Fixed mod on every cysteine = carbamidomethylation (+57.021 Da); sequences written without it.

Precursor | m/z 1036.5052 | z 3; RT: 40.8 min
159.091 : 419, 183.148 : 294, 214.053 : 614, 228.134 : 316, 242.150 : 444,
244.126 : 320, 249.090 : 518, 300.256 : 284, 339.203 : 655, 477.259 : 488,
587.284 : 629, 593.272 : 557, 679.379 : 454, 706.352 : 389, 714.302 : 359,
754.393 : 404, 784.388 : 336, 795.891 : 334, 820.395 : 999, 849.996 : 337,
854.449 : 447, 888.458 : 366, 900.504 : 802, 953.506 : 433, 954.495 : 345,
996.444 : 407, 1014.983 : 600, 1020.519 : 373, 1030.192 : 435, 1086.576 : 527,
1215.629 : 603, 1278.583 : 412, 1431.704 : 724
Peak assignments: 593.272 = y5; 706.352 = y6; 820.395 = y7; 1020.519 = y9; 249.090 = b2; 587.284 = b6; 854.449 = b9; 953.506 = b10; 244.126 = y2-NH3; 242.150 = int(AAV); 339.203 = int(PAAV)
ID: TM[Oxidation]PAAVPAVVFLSGGQSEEEATVNLNAM[Oxidation]NK
Estimated confidence: highly likely, 90%
Chemical formula: C132H215N35O47S2
Calculated mass: 3106.4951 Da
Mass error: -0.4 ppm
Intensity explained: 37%
Bonds covered: 8 of 29
Residues the ladder does not order: T1-M2, P3-V6, P7-V9, F11-A21, T22-V23, N26-K30

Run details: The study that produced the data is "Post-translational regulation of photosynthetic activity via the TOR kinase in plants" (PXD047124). The specimen is from Nicotiana benthamiana. Sample details: material: leaf; treatment: biotin labelling; time: 30 min; extract: streptavidin enrichment of biotinylated proteins. The peptides result from digestion with trypsin. The spectra come from Q Exactive, and fragmentation was by HCD.